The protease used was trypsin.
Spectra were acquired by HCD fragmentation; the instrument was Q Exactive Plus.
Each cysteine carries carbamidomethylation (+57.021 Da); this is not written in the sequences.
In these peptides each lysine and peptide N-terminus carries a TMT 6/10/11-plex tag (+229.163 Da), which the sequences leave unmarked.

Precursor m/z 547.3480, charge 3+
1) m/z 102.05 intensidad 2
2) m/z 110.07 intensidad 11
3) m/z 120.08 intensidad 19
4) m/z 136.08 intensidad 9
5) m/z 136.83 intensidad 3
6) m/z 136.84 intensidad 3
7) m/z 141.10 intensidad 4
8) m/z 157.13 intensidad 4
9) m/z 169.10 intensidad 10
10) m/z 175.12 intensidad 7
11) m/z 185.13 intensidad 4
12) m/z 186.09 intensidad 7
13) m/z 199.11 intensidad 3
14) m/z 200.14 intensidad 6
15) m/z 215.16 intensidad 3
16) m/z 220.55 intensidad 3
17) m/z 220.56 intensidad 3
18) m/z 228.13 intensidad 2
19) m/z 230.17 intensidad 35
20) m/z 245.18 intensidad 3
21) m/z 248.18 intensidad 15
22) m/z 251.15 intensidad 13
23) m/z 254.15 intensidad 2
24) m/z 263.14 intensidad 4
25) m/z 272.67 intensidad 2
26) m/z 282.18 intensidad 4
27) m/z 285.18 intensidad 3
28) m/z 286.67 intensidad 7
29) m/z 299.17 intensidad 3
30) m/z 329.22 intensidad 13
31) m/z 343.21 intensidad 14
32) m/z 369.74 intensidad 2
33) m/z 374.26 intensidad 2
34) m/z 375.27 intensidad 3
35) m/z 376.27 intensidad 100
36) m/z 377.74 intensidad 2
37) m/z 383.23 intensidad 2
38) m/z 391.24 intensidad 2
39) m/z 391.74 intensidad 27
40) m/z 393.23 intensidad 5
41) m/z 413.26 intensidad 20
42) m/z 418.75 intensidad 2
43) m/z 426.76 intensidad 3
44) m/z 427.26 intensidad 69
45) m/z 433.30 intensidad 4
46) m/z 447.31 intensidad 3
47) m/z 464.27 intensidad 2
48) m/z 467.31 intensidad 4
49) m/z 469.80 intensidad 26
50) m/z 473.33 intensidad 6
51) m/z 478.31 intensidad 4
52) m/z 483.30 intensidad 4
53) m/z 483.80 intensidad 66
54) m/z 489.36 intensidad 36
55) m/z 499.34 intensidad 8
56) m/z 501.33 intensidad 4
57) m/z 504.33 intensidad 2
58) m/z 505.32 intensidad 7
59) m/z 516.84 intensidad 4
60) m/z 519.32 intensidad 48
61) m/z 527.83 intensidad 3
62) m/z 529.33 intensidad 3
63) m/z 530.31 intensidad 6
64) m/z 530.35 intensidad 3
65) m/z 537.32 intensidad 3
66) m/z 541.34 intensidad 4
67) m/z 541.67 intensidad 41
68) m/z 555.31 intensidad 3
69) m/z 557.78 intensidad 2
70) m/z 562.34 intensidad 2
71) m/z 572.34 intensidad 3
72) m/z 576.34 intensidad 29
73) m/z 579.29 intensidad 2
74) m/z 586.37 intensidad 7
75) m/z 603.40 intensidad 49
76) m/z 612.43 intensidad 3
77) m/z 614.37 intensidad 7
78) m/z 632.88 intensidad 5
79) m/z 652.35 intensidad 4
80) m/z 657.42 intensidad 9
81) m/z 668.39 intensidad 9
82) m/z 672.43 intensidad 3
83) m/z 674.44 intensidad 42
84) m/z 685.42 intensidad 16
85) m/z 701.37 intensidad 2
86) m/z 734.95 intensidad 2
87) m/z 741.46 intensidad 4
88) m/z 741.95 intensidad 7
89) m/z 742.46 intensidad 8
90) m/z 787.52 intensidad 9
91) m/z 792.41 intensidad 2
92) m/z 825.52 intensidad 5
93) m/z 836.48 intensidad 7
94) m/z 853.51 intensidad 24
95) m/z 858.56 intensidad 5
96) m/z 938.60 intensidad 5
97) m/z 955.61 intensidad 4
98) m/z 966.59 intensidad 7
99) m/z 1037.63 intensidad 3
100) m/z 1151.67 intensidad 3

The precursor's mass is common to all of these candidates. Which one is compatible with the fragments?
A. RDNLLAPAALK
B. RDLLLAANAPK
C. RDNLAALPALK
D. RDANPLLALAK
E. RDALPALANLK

Option E: RDALPALANLK.

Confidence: 0.99
Fragment annotation: 141.10 -> internal-PA-CO, 157.13 -> internal-AL-CO, 169.10 -> internal-PA, 185.13 -> internal-AL, 186.09 -> internal-AN, 200.14 -> internal-NL-CO, 228.13 -> internal-NL, 230.17 -> cleaved tag, 245.18 -> y2++, 251.15 -> b2++, 282.18 -> internal-ALP, 286.67 -> b3++, 299.17 -> internal-LAN, 343.21 -> b4++, 376.27 -> y1, 383.23 -> b5-NH3++, 391.74 -> b5++, 418.75 -> b6-NH3++, 427.26 -> b6++, 478.31 -> y7++, 483.80 -> b7++, 489.36 -> y2, 519.32 -> b8++, 541.34 -> p-H2O+++, 541.67 -> p-NH3+++, 555.31 -> b3-NH3, 572.34 -> b3, 576.34 -> b9++, 586.37 -> y3-NH3, 603.40 -> y3, 632.88 -> b10++, 657.42 -> y4-NH3, 668.39 -> b4-NH3, 674.44 -> y4, 685.42 -> b4, 787.52 -> y5, 825.52 -> a6, 836.48 -> b6-NH3, 853.51 -> b6, 858.56 -> y6, 938.60 -> a7, 955.61 -> y7, 966.59 -> b7, 1037.63 -> b8, 1151.67 -> b9